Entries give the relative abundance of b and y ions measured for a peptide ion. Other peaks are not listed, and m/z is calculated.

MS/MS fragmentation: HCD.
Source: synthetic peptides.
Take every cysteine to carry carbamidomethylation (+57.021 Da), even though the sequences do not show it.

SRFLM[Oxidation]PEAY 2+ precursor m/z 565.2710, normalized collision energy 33
182.081	470 = y1
244.140	30 = b2
253.118	180 = y2
326.168	160 = b5 2+
374.694	40 = b6 2+
391.209	30 = b3
439.215	30 = b7 2+
474.734	20 = b8 2+
479.214	160 = y4
504.293	230 = b4
651.328	999 = b5
877.424	260 = b7
948.461	120 = b8

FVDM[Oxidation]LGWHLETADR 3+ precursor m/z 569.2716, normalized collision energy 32
175.119	300 = y1
247.144	270 = b2
361.183	30 = y3
362.171	90 = b3
421.212	320 = y7 2+
462.231	240 = y4
514.251	90 = y8 2+
542.762	320 = y9 2+
591.273	450 = y5
599.304	390 = y10 2+
672.822	230 = y11 2+
704.357	639 = y6
730.335	999 = y12 2+
779.870	190 = y13 2+
841.416	609 = y7
1027.496	140 = y8
1084.517	370 = y9
1197.601	110 = y10

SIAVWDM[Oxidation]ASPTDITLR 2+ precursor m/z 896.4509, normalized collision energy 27
175.119	100 = y1
201.123	300 = b2
272.160	999 = b3
288.203	67 = y2
371.229	400 = b4
389.251	216 = y3
502.335	150 = y4
557.308	117 = b5
617.362	50 = y5
672.335	50 = b6
711.340	233 = y12 2+
760.874	133 = y13 2+
796.393	50 = y14 2+
815.462	882 = y7
819.371	50 = b7
890.408	33 = b8
902.494	633 = y8
973.531	366 = y9
977.440	67 = b9
1120.567	233 = y10
1175.540	50 = b11
1235.594	533 = y11
1403.651	67 = b13
1421.673	533 = y12
1520.741	50 = y13
1591.778	33 = y14

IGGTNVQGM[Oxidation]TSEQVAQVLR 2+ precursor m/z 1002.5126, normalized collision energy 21
175.119	440 = y1
288.203	457 = y2
387.271	372 = y3
443.225	169 = b5
515.330	356 = y4
542.293	406 = b6
586.367	677 = y5
670.352	491 = b7
685.436	237 = y6
727.373	102 = b8
731.870	119 = y13 2+
813.494	203 = y7
838.425	237 = y15 2+
874.409	220 = b9
888.949	102 = y16 2+
917.460	610 = y17 2+
942.537	186 = y8
945.971	203 = y18 2+
1029.569	423 = y9
1130.616	372 = y10
1191.531	119 = b12
1277.652	85 = y11
1334.673	999 = y12
1418.658	356 = b14
1462.732	999 = y13
1489.695	305 = b15
1561.800	135 = y14
1617.754	203 = b16
1716.822	169 = b17
1829.906	271 = b18

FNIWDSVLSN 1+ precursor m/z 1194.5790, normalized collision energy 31
133.061	60 = y1
220.093	70 = y2
262.119	999 = b2
333.177	50 = y3
375.203	529 = b3
561.282	220 = b4
676.309	170 = b5
763.341	120 = b6
862.409	180 = b7
975.493	50 = b8

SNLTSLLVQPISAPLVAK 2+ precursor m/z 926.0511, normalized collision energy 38
147.113	70 = y1
202.082	609 = b2
218.150	180 = y2
315.166	240 = b3
317.218	190 = y3
416.214	120 = b4
430.302	50 = y4
503.246	50 = b5
527.355	999 = y5
598.392	130 = y6
616.330	110 = b6
685.424	180 = y7
729.414	70 = b7
798.508	10 = y8
895.561	549 = y9
1023.620	70 = y10
1122.688	140 = y11
1235.772	80 = y12